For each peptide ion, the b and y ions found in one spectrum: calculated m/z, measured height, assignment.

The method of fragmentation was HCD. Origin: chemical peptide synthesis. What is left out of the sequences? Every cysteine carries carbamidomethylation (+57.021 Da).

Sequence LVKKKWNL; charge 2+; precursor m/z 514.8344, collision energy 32
132.10 5 y1
213.16 23 b2
246.14 7 y2
392.27 3 b6(2+)
408.76 55 y6(2+)
432.22 5 y3
449.29 14 b7(2+)
458.29 100 y7(2+)
469.35 2 b4
560.32 25 y4
597.44 6 b5
688.41 42 y5
783.52 7 b6
816.51 100 y6
897.57 3 b7
915.58 17 y7

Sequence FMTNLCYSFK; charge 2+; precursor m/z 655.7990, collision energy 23
147.11 5 y1
279.12 35 b2
294.18 5 y2
380.16 9 b3
381.21 8 y3
466.22 1 y7(2+)
494.21 3 b4
516.74 13 y8(2+)
544.28 7 y4
582.26 9 y9(2+)
607.29 5 b5
704.31 28 y5
767.32 1 b6
817.39 13 y6
930.38 1 b7
931.43 21 y7
1017.42 1 b8
1032.48 100 y8
1163.52 7 y9

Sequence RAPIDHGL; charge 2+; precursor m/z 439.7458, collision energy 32
132.10 4 y1
189.12 5 y2
228.15 3 b2
325.20 1 b3
326.18 11 y3
345.69 38 b6(2+)
374.20 23 b7(2+)
438.28 9 b4
441.21 3 y4
553.31 100 b5
651.35 3 y6
690.37 4 b6
722.38 2 y7
747.39 2 b7

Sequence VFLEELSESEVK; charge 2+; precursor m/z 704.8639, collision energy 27
147.11 8 y1
246.18 7 y2
247.14 90 b2
360.23 20 b3
375.22 3 y3
462.26 12 y4
489.27 10 b4
581.80 16 y10(2+)
591.30 13 y5
618.31 9 b5
655.33 10 y11(2+)
678.33 55 y6
731.40 6 b6
791.41 40 y7
920.46 61 y8
1049.50 83 y9
1162.58 100 y10
1309.65 9 y11

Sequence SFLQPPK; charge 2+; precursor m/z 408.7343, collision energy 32
147.11 25 y1
235.11 17 b2
244.17 23 y2
341.22 100 y3
348.19 3 b3
469.28 2 y4
582.36 10 y5
729.43 2 y6

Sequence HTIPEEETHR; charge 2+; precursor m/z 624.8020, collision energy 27
175.12 5 y1
239.11 50 b2
352.20 24 b3
413.23 3 y3
449.21 9 y7(2+)
505.75 2 y8(2+)
542.27 2 y4
671.31 3 y5
897.41 100 y7
1010.49 39 y8
1111.54 16 y9